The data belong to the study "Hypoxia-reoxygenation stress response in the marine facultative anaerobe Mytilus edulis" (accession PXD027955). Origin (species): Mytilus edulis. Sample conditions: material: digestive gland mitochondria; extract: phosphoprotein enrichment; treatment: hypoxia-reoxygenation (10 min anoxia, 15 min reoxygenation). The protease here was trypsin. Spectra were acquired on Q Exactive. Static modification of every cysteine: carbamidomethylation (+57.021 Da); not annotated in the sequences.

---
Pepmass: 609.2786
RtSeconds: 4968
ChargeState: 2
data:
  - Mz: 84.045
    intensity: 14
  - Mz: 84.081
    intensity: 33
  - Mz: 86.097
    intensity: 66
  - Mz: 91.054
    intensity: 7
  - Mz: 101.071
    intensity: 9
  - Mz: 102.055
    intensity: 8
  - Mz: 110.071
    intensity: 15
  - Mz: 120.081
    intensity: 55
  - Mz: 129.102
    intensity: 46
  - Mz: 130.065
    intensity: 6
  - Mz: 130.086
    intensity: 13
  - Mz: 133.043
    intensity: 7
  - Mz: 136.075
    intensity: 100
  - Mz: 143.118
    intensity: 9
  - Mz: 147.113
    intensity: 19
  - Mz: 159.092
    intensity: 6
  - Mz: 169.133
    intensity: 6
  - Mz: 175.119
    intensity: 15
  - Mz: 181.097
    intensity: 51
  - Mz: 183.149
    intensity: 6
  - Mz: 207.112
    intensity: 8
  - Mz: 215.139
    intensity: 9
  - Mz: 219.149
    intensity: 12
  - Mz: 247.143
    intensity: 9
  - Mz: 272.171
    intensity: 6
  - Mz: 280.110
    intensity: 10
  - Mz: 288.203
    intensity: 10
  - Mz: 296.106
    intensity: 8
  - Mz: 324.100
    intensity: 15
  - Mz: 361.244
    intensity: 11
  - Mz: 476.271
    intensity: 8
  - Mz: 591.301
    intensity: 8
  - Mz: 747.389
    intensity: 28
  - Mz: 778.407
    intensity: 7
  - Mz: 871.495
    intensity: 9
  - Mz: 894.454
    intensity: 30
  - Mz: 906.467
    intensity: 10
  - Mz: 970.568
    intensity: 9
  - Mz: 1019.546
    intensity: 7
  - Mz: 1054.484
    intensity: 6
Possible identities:
* YCFGVDDTLK (high, 99%)
Molecular formula: C54H80N12O18S; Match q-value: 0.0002; Protein match: Eukaryotic peptide chain release factor subunit 1 (MEDL_37556, A0A8S3STS9); Position in protein: 303-312; Species: Mytilus edulis; Observed mass: 1216.543 Da; Residues whose order the peaks leave open: G4-V5, T8-L9
Fragment ions: y1 (147.113); y3 (361.244); y4 (476.271); y5 (591.301); y7 (747.389); y8 (894.454); y9 (1054.484); b2 (324.100); y1-H2O (129.102); y1-NH3 (130.086); a2 (296.106); int(TL) (215.139); immonium K-NH3 (84.081); immonium L/I (86.097); immonium F (120.081); immonium C(cam) (133.043); immonium Y (136.075)